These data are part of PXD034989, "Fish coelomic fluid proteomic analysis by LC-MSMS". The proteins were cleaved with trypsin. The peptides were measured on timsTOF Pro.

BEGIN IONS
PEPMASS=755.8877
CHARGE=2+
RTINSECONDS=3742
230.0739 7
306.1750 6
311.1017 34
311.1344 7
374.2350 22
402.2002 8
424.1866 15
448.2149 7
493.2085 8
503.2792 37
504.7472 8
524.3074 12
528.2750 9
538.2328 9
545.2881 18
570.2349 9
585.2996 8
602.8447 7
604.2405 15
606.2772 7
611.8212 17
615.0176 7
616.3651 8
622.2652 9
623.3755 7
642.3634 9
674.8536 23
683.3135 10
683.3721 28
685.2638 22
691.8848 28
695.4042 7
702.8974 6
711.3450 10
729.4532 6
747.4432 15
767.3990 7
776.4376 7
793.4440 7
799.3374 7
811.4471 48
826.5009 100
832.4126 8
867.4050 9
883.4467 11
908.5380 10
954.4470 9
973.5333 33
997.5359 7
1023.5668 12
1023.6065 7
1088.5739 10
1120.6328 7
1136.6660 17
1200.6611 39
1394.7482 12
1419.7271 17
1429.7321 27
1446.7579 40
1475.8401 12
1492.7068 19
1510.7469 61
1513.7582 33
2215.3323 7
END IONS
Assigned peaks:
311.1017	b2
374.2350	y4
424.1866	b3
503.2792	y5
524.3074	internal-PLIEA
538.2328	b4
616.3651	y6
623.3755	internal-PLIEAV
685.2638	b5
729.4532	y7
826.5009	y8
973.5333	y9
1136.6660	y11-CH4SO
1200.6611	y11
1510.7469	prec
Plausible peptides: {"YM(ox)LNM(ox)PLIEAVGK": "almost certain, 99%"}
Modifications: oxidation on M2 and oxidation on M5
Cleavages seen: 8 of 12
Measured neutral mass: 1509.761 Da
Order taken from the database: Y1-M2, A10-K13